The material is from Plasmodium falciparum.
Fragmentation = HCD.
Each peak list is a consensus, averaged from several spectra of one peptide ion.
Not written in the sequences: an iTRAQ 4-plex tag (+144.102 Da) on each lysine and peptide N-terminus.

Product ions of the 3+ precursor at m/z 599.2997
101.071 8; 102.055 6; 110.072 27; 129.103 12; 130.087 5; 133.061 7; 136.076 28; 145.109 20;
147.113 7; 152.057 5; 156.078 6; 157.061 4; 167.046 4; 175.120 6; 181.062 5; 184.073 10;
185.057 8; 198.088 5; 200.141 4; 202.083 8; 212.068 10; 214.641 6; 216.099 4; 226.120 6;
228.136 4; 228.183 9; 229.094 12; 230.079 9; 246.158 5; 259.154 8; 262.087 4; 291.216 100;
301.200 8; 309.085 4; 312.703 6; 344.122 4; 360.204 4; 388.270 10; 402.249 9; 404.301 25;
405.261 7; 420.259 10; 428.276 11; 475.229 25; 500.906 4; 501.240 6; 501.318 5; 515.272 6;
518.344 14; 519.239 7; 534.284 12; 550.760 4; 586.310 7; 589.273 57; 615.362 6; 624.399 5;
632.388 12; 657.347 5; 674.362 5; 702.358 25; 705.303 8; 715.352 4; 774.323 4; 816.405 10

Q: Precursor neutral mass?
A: 1794.877 Da, calculated as (m/z − 1.00728) × 3.

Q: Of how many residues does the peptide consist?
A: It has 13 residues.

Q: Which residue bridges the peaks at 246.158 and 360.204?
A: The gap is 114.046, which matches asparagine (N), residue mass 114.043.

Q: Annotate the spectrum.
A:
- 145.11: whole tag
- 184.07: int. NS-H2O
- 200.14: int. NI-CO
- 202.08: int. NS
- 228.14: int. NI
- 229.09: int. NN
- 230.08: int. ND
- 246.16: b1
- 262.09: int. NM(ox)
- 291.22: y1
- 344.12: int. NDN
- 360.20: b2
- 404.30: y2
- 475.23: b3
- 501.32: y3-NH3
- 518.34: y3
- 589.27: b4
- 615.36: y4-NH3
- 632.39: y4
- 674.36: a5
- 702.36: b5
- 816.41: b6

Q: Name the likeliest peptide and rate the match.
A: TNDNINSNM(ox)NNIK
Assignment confidence: near certain, 99%

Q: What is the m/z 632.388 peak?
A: m/z 632.388 is identified as y4, representing the last 4 residues (NNIK), charge 1+.

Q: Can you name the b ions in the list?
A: b1, b2, b3, b4, b5 and b6.

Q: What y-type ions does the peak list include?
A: y1, y2, y3 and y4.